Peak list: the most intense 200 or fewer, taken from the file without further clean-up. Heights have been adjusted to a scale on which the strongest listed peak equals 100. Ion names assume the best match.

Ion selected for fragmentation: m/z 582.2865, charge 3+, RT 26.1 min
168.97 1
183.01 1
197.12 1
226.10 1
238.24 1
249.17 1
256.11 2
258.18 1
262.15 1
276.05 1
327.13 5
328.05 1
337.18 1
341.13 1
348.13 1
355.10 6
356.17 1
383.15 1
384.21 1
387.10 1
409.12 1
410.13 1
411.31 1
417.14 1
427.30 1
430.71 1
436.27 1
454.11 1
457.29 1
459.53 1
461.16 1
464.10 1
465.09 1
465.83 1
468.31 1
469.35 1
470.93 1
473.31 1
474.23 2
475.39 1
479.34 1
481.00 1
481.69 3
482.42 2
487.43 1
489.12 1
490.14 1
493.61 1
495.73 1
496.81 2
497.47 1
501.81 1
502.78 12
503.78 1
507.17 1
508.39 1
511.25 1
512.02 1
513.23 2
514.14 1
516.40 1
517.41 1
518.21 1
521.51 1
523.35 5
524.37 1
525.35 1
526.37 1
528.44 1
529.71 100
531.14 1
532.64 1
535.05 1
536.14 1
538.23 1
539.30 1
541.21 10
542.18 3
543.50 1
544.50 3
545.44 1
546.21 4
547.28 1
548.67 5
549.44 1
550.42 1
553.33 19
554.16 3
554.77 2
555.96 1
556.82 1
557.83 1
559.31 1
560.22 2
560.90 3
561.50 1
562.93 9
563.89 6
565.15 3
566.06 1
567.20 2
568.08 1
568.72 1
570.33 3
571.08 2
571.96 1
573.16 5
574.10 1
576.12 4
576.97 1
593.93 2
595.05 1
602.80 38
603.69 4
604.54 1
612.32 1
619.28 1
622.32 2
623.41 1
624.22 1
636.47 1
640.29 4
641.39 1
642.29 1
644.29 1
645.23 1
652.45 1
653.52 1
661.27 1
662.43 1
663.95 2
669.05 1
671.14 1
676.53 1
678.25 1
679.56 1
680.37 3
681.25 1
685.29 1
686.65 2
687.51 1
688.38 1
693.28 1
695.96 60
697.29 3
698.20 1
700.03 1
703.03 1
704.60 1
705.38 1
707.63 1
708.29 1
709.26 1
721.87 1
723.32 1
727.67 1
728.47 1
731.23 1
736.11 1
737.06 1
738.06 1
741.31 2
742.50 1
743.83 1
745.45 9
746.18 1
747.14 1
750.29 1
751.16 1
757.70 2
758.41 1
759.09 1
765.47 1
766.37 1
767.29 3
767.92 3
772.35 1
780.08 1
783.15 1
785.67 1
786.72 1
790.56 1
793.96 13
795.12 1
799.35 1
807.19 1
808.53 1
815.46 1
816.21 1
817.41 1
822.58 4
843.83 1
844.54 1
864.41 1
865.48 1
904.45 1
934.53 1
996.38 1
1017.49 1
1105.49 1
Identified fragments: a4 = 327.13, b4 = 355.10, b4 M+1 = 356.17, y9++ = 502.78, a5 = 513.23, b5-H2O = 523.35, b5-H2O M+1 = 524.37, y14+++ = 529.71, b5 = 541.21, b5 M+1 = 542.18, y4 = 546.21, y4 M+1 = 547.28, y15+++ = 548.67, y10++ = 553.33, y11++ = 602.80, b6 = 640.29, b6 M+1 = 641.39, y12++ = 695.96, b7 = 741.31, b7 M+1 = 742.50, y13++ = 745.45, y14++ = 793.96, y15++ = 822.58
Best match: TGPVWVTGSSQVHM[+15.9949]SR (0.99)
PTMs: oxidation on M14
Molecular formula: C74H117N23O24S
Mass error: +0.8 ppm
Matched intensity: 64%
Cleavages seen: 8 of 15
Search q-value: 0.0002
Measured neutral mass: 1743.838 Da
Residues whose order the peaks leave open: G8-V12, H13-R16

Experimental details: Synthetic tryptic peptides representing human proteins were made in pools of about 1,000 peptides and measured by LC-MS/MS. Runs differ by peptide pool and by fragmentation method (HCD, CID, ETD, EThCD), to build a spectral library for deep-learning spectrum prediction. Mass spectrometer: Orbitrap Fusion ETD. Fragmentation method: CID. Fragments were measured at unit resolution, so match them within 0.5 m/z. Material: synthetic peptides.